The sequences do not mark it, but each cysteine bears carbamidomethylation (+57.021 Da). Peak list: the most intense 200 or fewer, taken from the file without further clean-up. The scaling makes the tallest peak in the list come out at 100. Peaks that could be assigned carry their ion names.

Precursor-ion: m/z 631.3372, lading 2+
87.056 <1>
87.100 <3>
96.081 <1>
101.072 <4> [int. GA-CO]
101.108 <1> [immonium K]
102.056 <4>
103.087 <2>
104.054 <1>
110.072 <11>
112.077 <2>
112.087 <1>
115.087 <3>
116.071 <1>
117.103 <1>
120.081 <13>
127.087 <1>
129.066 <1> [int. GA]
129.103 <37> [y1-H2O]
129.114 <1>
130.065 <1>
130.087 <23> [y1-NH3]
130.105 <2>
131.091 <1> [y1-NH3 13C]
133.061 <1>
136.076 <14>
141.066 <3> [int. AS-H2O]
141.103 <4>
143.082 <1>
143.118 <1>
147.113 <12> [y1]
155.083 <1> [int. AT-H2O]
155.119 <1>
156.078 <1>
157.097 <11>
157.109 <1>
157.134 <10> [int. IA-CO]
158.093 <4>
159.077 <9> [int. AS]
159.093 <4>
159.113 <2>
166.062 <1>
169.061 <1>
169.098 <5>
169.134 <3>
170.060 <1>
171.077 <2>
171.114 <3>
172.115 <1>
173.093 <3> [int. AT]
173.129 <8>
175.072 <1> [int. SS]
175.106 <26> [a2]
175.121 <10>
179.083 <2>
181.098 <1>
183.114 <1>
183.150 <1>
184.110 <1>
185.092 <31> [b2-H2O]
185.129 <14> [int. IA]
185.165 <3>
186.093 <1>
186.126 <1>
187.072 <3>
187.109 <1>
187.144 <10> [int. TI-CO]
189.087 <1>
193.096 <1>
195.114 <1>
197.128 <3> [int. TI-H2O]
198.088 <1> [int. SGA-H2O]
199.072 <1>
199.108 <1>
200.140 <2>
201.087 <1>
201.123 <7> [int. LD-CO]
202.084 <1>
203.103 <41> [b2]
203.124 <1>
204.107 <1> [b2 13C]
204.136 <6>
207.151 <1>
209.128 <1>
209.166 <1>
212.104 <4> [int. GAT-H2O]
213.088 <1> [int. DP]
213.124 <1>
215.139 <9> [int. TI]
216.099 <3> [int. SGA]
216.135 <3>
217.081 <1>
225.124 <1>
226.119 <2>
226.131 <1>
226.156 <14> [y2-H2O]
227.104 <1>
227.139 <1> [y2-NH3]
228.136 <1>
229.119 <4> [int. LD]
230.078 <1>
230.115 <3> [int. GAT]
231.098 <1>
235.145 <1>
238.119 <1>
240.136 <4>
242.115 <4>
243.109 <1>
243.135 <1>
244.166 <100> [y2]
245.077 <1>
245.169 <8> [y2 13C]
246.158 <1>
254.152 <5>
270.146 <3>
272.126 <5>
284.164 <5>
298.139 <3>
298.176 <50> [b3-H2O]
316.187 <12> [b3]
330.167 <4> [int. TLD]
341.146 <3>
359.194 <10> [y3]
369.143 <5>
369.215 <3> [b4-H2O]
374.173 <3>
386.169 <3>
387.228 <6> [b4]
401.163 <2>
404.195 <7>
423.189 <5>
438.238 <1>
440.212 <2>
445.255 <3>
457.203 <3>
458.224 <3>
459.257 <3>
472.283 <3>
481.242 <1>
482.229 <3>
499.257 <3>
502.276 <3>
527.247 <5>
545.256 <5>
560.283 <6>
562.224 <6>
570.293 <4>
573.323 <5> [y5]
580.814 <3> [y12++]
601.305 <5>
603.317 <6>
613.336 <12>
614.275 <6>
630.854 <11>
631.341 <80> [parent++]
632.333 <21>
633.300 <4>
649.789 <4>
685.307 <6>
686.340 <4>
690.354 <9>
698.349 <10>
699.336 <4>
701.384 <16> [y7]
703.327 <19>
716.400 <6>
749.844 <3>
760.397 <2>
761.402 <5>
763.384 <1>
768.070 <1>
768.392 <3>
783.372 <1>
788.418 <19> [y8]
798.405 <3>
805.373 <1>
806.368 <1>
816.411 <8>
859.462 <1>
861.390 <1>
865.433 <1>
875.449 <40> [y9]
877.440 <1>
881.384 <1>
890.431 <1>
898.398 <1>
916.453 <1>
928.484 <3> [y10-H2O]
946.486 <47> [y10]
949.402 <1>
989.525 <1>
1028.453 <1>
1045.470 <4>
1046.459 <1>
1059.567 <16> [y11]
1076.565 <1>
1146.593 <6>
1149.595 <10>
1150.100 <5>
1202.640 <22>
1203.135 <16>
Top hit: TTIASSGATLDPK - firm
Error: +2.9 ppm
Share of listed intensity explained: 57%
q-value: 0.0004
Protein match: cysteine--tRNA ligase (SMACR_03362, A0A8S8ZV43)
Position in protein: 704-716
Measured neutral mass: 1260.660 Da
Residues whose order the peaks leave open: G7-A8, T9-L10

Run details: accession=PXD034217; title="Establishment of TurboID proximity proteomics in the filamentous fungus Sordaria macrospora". Organism: Sordaria macrospora. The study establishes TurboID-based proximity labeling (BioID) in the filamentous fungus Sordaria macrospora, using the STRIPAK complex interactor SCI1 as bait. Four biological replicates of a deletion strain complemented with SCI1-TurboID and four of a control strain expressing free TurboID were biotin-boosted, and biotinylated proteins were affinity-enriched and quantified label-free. Sample details: material: mycelium; medium: Sordaria Westergaard's medium with 50 nM biotin and 40 mg/L arginine; time: 4 days growth; treatment: biotin boost 10 µM, 30 min; extract: biotin affinity purification (Strep-Tactin). Proteolytic enzyme: trypsin. These spectra were measured on Q Exactive HF. The peak lists were processed by MaxQuant, which moves fragments of known charge to their 1+ m/z.